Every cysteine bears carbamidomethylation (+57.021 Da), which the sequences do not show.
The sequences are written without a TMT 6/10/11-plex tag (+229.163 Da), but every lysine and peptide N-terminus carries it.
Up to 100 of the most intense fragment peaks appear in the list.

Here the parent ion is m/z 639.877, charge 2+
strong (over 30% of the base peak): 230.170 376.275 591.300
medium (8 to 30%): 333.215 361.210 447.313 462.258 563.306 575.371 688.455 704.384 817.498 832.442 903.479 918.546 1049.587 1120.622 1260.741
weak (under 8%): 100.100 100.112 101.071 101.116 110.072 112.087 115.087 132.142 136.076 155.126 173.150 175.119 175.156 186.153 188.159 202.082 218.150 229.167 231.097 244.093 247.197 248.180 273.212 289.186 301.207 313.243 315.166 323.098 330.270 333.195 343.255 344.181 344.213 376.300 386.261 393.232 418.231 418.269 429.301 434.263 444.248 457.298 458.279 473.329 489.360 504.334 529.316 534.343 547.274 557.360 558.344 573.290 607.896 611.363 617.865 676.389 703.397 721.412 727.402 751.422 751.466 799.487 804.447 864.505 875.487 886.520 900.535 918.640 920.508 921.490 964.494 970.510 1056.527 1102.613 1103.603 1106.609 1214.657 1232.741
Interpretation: MTEIQAK (0.99)
Mods: only the fixed ones
Matched intensity: 69%
Protein's organism: Staphylococcus aureus
Measured neutral mass: 1277.739 Da
Order taken from the database: none
Matched peaks:
Imm-Q: 101.071
cleaved tag: 230.170
TE internal: 231.097
a1+: 333.215
TEI internal: 344.181
b1+: 361.210
y1+: 376.275
y2-H2O+: 429.301
a2+: 434.263
b2-H2O+: 444.248
y2+: 447.313
b2+: 462.258
y3-H2O+: 557.360
y3-NH3+: 558.344
a3+: 563.306
b3-H2O+: 573.290
y3+: 575.371
b3+: 591.300
a4+: 676.389
y4+: 688.455
b4+: 704.384
y5-H2O+: 799.487
a5+: 804.447
y5+: 817.498
b5+: 832.442
a6+: 875.487
y6-H2O+: 900.535
b6+: 903.479
y6+: 918.546

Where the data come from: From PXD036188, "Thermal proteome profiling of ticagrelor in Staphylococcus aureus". Biological source: Staphylococcus aureus. Sample details: tmt mix: ticagrelor doses and temperatures (2D thermal proteome profiling). Protease: trypsin. What were the spectra measured on? Q Exactive.